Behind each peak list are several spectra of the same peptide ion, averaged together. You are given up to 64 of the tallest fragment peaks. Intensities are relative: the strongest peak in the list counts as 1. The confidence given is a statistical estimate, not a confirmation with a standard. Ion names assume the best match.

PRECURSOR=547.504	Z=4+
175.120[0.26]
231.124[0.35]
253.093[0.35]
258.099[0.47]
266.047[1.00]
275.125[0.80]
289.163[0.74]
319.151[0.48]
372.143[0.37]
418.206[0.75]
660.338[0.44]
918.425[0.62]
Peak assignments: 175.120 -> y1, 253.093 -> internal HD, 275.125 -> b2, 289.163 -> y2, 319.151 -> b5-H2O²⁺, 372.143 -> b3-H2O, 418.206 -> y3, 660.338 -> y5, 918.425 -> y7
Best candidate: HHDKHEDNKQEENKENR (high, 90%)
Explained intensity: 73%
Backbone bonds with an ion: 6 of 16
Source protein: Filaggrin (FLG, P20930)
Residues: 106-122
Taxon: Homo sapiens
Order not shown by the fragments: D3-Q10, N13-K14

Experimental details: Sample species: Homo sapiens. Fragmentation used: HCD.